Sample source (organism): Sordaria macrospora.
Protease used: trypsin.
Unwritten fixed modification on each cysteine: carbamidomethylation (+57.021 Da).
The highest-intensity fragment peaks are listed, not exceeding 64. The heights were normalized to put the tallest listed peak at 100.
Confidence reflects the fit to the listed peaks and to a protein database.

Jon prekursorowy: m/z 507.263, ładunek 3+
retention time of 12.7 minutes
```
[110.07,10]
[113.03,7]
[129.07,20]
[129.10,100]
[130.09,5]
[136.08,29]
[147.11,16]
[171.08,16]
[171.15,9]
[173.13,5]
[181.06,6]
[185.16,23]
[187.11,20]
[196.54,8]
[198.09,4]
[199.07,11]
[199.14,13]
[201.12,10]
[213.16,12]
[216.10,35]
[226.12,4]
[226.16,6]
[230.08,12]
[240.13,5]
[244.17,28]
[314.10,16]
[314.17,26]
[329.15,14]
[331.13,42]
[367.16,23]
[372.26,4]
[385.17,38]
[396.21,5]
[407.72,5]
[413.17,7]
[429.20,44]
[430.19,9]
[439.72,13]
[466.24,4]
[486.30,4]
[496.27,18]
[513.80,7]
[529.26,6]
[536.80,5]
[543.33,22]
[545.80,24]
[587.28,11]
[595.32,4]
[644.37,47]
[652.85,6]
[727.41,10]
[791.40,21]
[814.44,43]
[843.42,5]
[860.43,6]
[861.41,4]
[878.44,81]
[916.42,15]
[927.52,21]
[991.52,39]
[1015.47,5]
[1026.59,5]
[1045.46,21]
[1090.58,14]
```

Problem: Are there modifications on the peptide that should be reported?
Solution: Yes - oxidation on M8.

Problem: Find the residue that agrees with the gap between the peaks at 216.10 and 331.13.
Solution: Measured gap 115.03 versus residue mass 115.03: a match to aspartate (D).

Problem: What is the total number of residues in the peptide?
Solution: The peptide is 14 residues long.

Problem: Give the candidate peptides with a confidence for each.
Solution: TNDVVLSM[Oxidation]TGNKPK
Probability correct: 99%

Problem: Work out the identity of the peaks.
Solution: 129.10 [y1-H2O+], 130.09 [y1-NH3+], 147.11 [y1+], 171.15 [internal VV-CO], 173.13 [internal LS-CO], 185.16 [internal VL-CO], 198.09 [b2-H2O+], 199.07 [b2-NH3+], 199.14 [internal VV], 201.12 [internal LS], 213.16 [internal VL], 216.10 [b2+], 226.16 [y2-H2O+], 230.08 [internal ND], 244.17 [y2+], 314.10 [b3-NH3+], 314.17 [internal DVV], 329.15 [internal NDV], 331.13 [b3+], 372.26 [y3+], 396.21 [y7++], 407.72 [y8-CH4SO++], 413.17 [b4-NH3+], 430.19 [b4+], 439.72 [y8++], 486.30 [y4+], 496.27 [y9++], 513.80 [y10-CH4SO++], 529.26 [b5+], 536.80 [y10-H2O++], 543.33 [y5+], 545.80 [y10++], 644.37 [y6+], 652.85 [y12++], 727.41 [y7-CH4SO+], 791.40 [y7+], 814.44 [y8-CH4SO+], 860.43 [y8-H2O+], 861.41 [y8-NH3+], 878.44 [y8+], 927.52 [y9-CH4SO+], 991.52 [y9+], 1026.59 [y10-CH4SO+], 1090.58 [y10+]

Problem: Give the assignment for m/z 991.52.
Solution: At m/z 991.52: y9+, corresponding to the last 9 residues (LSMTGNKPK), charge 1+.

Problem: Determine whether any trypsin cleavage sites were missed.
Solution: No site was missed.

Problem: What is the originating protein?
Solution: Uncharacterized protein (SMACR_05172, A0A8S8ZQX4), residues 447 to 460.

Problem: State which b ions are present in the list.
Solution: b2, b3, b4 and b5.